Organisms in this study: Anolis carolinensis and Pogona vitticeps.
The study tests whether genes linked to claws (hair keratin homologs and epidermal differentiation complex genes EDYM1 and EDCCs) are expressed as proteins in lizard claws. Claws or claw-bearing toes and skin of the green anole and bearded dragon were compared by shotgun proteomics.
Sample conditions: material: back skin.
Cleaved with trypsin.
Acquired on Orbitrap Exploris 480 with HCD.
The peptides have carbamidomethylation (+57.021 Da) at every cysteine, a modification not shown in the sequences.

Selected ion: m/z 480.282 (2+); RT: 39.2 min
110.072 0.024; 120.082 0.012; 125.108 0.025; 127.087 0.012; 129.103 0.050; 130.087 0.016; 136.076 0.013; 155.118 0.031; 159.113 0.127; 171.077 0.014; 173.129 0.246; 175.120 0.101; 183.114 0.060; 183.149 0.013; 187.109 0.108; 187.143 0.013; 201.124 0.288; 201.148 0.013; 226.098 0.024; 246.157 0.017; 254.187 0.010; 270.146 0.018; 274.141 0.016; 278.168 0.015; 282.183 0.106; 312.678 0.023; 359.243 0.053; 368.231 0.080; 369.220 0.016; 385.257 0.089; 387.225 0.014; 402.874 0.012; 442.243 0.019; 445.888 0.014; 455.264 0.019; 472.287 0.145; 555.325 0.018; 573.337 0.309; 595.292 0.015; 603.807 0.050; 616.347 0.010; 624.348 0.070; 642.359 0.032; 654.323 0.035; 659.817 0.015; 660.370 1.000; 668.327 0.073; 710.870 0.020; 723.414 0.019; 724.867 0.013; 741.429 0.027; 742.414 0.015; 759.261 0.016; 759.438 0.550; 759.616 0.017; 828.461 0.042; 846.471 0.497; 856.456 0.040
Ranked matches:
  LSVSTSPIR (high, 99%)
Modifications: none | Elemental formula: C41H74N12O14 | Matched intensity: 82% | Bonds covered: 7 of 8 | From protein: Titin (TTN, A0ABM5EUM0) | Location: 322-330 | Stretches of unproven order: P7-I8
Marked peaks: y1 at 175.120; y3 at 385.257; y4 at 472.287; y5 at 573.337; y6 at 660.370; y7 at 759.438; y8 at 846.471; b2 at 201.124; b4 at 387.225; y3-17 at 368.231; y4-17 at 455.264; y5-18 at 555.325; y5-18(2+) at 278.168; y6-18 at 642.359; y7-18 at 741.429; y7-17 at 742.414; y8-18 at 828.461; b2-18 at 183.114; b3-18 at 282.183; a2 at 173.129; SV-28 internal at 159.113; SV internal at 187.109; SVS internal at 274.141